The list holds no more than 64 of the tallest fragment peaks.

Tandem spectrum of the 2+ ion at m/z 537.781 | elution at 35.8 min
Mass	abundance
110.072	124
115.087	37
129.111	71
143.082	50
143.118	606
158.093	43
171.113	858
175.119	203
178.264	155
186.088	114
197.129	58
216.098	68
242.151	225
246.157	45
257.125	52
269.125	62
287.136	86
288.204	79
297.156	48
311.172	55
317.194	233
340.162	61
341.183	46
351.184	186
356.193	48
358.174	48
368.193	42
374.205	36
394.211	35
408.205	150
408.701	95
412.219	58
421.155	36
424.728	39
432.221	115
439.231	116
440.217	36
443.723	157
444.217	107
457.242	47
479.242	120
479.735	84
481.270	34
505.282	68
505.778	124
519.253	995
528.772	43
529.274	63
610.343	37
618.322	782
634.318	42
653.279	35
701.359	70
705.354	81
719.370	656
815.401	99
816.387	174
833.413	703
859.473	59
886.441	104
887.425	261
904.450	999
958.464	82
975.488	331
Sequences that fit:
1. VAANTVSDAAR - confident, 99%
Matched intensity: 86%
Protein match: Hypothetical conserved protein (RHE_CH01819, Q2K974)
Residues: 36-46
Species: Rhizobium etli
Order not shown by the fragments: none
Peak annotations: y9 = 904.450 | y5 = 519.253 | b2 = 171.113 | y6 = 618.322 | y8 = 833.413 | y7 = 719.370 | a2 = 143.118 | y10 = 975.488 | y9-NH3 = 887.425 | y3 = 317.194 | b3 = 242.151 | y1 = 175.119 | y7-H2O^2+ = 351.184 | y8-NH3 = 816.387 | y9-H2O^2+ = 443.723 | y8-H2O^2+ = 408.205 | y10-H2O^2+ = 479.242 | b5-H2O = 439.231 | y4 = 432.221 | AN internal = 186.088 | y9-NH3^2+ = 444.217 | y9-H2O = 886.441 | y8-H2O = 815.401 | y8-NH3^2+ = 408.701 | ANT internal = 287.136 | y10-NH3^2+ = 479.735 | y10-NH3 = 958.464 | y7-H2O = 701.359 | NT internal = 216.098 | ANT-H2O internal = 269.125 | AAN internal = 257.125 | AA internal = 143.082 | AANT internal = 358.174 | b4 = 356.193 | b5 = 457.242 | y2 = 246.157 | y1-NH3 = 158.093 | parent-H2O^2+ = 528.772 | AA-CO internal = 115.087 | b5-NH3 = 440.217

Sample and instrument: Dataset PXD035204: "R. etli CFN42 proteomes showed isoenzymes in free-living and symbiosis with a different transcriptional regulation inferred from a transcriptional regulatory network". Biological source: Rhizobium etli CFN 42. Sample conditions: strain: CFN42; material: free-living cells; setting: free-living culture; time: 6 h growth; medium: minimal medium with ammonium chloride and succinate. Cleaved with trypsin. Spectra were recorded on LTQ using HCD fragmentation.